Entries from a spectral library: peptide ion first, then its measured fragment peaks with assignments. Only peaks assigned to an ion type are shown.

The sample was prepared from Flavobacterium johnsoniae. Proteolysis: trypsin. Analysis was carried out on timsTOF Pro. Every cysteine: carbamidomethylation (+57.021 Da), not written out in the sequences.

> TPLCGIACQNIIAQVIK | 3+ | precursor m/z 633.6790
```text
200.104; 4 "int. AQ"
299.172; 5 "int. AQV"
359.261; 7 "y3"
470.300; 3 "y4-NH3"
487.329; 11 "y4"
505.309; 8 "y9-NH3²⁺"
529.246; 7 "b5"
558.361; 38 "y5"
614.334; 12 "a6"
642.328; 32 "b6"
671.445; 100 "y6"
695.351; 3 "b7-H2O"
713.371; 52 "b7"
784.528; 23 "y7"
855.375; 4 "b8-H2O"
873.395; 24 "b8"
898.564; 21 "y8"
1001.442; 3 "b9"
1009.605; 6 "y9-NH3"
1098.489; 6 "b10-NH3"
1115.498; 36 "b10"
1228.578; 22 "b11"
```
How sure: high